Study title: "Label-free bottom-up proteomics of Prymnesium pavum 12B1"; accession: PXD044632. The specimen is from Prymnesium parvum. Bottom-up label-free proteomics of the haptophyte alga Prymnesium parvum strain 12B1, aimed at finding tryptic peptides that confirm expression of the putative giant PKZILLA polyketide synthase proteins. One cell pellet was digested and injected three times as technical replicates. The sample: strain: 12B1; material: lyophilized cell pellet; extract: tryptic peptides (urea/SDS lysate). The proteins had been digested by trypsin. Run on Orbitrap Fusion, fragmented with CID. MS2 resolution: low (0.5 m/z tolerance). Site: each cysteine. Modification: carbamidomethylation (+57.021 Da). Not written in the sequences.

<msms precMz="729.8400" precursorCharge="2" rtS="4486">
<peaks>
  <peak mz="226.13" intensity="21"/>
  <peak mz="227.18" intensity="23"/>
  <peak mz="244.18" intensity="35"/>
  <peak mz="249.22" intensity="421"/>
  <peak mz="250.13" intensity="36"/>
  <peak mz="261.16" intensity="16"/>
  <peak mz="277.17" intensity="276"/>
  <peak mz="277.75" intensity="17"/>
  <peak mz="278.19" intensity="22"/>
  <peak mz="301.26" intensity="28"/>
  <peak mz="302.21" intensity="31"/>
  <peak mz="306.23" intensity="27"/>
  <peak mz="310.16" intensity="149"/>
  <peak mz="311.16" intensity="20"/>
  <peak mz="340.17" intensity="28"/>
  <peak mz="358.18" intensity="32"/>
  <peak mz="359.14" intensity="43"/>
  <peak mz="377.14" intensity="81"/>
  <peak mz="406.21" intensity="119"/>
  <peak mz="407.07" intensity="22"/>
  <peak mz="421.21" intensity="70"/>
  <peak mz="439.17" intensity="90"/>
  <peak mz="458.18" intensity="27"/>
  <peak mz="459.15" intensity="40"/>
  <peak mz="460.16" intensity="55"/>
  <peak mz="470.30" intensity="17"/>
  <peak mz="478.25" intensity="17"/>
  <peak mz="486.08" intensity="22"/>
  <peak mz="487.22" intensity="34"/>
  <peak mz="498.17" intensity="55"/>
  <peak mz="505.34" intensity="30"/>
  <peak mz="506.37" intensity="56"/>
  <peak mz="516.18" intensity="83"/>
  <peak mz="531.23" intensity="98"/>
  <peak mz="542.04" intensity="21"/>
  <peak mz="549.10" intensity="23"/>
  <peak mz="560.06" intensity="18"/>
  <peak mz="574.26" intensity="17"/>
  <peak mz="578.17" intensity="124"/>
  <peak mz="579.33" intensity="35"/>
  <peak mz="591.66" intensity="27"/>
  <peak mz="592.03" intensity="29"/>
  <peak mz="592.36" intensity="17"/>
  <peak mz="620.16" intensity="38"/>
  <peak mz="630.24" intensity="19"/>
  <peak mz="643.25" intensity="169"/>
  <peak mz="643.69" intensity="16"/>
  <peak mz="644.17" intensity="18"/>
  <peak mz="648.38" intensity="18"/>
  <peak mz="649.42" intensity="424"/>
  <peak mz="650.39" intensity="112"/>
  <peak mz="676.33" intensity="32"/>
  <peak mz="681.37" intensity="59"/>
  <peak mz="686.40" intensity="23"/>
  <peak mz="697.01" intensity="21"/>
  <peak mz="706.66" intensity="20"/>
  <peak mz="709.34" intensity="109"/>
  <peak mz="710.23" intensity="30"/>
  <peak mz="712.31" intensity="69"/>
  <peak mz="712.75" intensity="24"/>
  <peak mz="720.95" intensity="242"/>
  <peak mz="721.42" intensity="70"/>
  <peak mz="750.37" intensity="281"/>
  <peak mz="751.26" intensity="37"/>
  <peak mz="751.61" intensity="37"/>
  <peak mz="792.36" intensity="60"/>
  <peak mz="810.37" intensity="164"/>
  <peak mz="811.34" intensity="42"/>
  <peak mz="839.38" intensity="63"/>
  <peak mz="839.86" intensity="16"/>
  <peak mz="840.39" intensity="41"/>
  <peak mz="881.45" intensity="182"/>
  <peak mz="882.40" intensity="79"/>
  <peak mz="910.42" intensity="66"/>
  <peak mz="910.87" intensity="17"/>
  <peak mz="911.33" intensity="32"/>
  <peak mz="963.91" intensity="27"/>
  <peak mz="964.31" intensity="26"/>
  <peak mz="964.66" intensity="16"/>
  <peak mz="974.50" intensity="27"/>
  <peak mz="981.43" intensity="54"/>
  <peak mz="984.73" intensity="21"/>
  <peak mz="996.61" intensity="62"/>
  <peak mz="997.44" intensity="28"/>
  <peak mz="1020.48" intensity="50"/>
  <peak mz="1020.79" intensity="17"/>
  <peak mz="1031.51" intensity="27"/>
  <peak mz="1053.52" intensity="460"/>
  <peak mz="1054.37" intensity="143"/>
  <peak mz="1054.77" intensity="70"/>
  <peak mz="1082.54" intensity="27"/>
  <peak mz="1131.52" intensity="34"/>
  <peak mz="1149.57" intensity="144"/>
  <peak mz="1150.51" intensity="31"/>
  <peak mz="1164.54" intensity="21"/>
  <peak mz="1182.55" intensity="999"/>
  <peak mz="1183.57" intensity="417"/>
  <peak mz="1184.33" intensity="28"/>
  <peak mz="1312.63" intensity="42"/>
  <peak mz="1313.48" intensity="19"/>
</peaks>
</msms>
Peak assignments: {"310.16": "y2+", "439.17": "y3+", "649.42": "y5+", "750.37": "y6+", "881.45": "y7+", "996.61": "y8+", "1053.52": "y9+", "1182.55": "y10+", "277.17": "b2+", "406.21": "b3+", "578.17": "b5+", "709.34": "b6+", "810.37": "b7+", "1020.48": "b9+", "1149.57": "b10+", "1312.63": "b11+", "421.21": "y3-H2O+", "1164.54": "y10-H2O+", "792.36": "b7-H2O+", "1131.52": "b10-H2O+", "249.22": "a2+", "720.95": "prec-H2O++", "407.07": "b3+ M+1", "579.33": "b5+ M+1", "650.39": "y5+ M+1", "710.23": "b6+ M+1", "751.26": "y6+ M+1", "811.34": "b7+ M+1", "882.40": "y7+ M+1", "997.44": "y8+ M+1", "1054.37": "y9+ M+1", "1150.51": "b10+ M+1", "1183.57": "y10+ M+1", "1313.48": "b11+ M+1"}
Peptide call: YIEGDMTPIEYK, very strong
Molecular formula: C66H99N13O22S; Calculated monoisotopic mass: 1457.6748 Da; Error: -6.4 ppm; Backbone bonds with an ion: 9 of 11; Taxon: Prymnesium parvum; Residues whose order the peaks leave open: Y1-I2, P8-I9